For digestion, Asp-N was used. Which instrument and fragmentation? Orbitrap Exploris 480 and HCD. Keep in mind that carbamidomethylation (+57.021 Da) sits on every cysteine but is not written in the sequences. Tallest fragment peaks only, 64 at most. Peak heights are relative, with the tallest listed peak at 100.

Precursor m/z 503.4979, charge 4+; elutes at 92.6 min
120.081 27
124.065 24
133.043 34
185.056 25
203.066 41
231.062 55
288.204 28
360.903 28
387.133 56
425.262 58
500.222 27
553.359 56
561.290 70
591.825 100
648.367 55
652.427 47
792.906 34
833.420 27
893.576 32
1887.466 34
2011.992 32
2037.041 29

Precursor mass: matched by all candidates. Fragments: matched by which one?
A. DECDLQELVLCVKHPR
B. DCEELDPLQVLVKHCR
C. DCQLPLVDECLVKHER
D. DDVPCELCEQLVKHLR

Candidate D, DDVPCELCEQLVKHLR.

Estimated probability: 99%
Labelled peaks: immonium C(cam) at 133.04, a2 at 203.07, b2 at 231.06, y2 at 288.20, internal PCE at 387.13, y3 at 425.26, internal PCEL at 500.22, y4 at 553.36, y13+++ at 561.29, y9++ at 591.83, y10++ at 648.37, y5 at 652.43, y12++ at 792.91, y7 at 893.58